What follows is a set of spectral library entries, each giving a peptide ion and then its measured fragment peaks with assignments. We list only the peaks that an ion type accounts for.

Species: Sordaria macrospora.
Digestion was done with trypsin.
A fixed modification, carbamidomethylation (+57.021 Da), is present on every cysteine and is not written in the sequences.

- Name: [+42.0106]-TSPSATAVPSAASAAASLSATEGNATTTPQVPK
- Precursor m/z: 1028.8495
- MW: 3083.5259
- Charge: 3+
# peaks
226.118 / 17% <int(PQ)>, 226.155 / 8% <y2-H2O>, 238.118 / 20% <int(PSA-H2O)>, 244.165 / 68% <y2>, 256.129 / 11% <int(PSA)>
310.139 / 6% <b3-H2O>, 325.187 / 23% <int(PQV)>, 327.166 / 10% <int(TPQ)>, 343.235 / 12% <y3>, 357.177 / 12% <int(PSAT)>
397.171 / 15% <b4-H2O>, 428.215 / 12% <int(TTPQ)>, 468.207 / 33% <b5-H2O>, 486.220 / 7% <b5>, 527.282 / 32% <int(PSATAV)>
568.346 / 100% <y5>, 569.255 / 40% <b6-H2O>, 587.265 / 18% <b6>, 640.293 / 98% <b7-H2O>, 658.301 / 19% <b7>
669.397 / 18% <y6>, 739.360 / 16% <b8-H2O>, 757.371 / 15% <b8>, 770.441 / 12% <y7>, 871.486 / 20% <y8>
942.527 / 12% <y9>, 1056.549 / 6% <y10>, 1113.590 / 47% <y11>, 1156.071 / 6% <y25-NH3 2+>, 1242.627 / 21% <y12>
1343.672 / 37% <y13>, 1414.704 / 13% <y14>, 1501.747 / 61% <y15>, 1701.858 / 14% <y17>, 1772.879 / 6% <y18>
1843.919 / 15% <y19>
How sure: very strong

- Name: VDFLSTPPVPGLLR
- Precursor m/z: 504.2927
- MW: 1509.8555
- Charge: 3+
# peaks
155.081 / 2% <int(PG)>, 175.119 / 5% <y1>, 187.107 / 3% <a2>, 215.103 / 6% <b2>, 235.107 / 2% <int(DF-CO)>
263.102 / 3% <int(DF)>, 268.165 / 4% <int(PGL)>, 271.177 / 1% <y2-NH3>, 294.181 / 6% <int(PPV)>, 362.171 / 7% <b3>
376.185 / 3% <int(DFL)>, 381.248 / 1% <int(PGLL)>, 458.307 / 14% <y4>, 475.251 / 4% <b4>, 538.334 / 3% <y5-NH3>
555.361 / 100% <y5>, 645.328 / 7% <b6-H2O>, 654.426 / 2% <y6>, 663.335 / 3% <b6>, 751.484 / 15% <y7>
848.536 / 17% <y8>
How sure: very strong